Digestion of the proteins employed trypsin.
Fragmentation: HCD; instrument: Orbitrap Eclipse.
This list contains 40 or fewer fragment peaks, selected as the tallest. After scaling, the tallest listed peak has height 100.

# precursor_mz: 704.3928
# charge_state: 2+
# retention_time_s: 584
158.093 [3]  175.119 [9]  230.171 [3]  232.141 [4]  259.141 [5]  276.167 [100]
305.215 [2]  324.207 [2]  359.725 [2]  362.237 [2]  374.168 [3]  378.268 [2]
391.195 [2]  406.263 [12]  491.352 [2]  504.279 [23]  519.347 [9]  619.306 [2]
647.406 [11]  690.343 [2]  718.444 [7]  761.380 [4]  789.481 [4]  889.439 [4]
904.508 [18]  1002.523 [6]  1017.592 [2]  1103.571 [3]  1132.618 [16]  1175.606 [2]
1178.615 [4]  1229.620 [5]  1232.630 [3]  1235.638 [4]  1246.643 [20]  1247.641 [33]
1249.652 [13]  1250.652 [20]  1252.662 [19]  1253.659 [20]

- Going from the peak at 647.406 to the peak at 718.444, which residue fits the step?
  The difference is 71.038, which corresponds to alanine (A), residue mass 71.037.

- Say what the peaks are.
  276.167	y2
504.279	y4
904.508	b6
1132.618	b8
406.263	b1
647.406	b3
175.119	y1
519.347	b2
718.444	b4
1002.523	y9
259.141	y2-NH3
761.380	y7
789.481	b5
889.439	y8
158.093	y1-NH3
374.168	y3-NH3
619.306	y5
391.195	y3
305.215	cleaved tag
1017.592	b7
378.268	a1
690.343	y6
491.352	a2

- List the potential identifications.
  (tmtpro)-TIQAADIDTR [99%]

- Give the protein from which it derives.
  Actin-related protein 2 (Actr2, P61161), residues 285 to 294.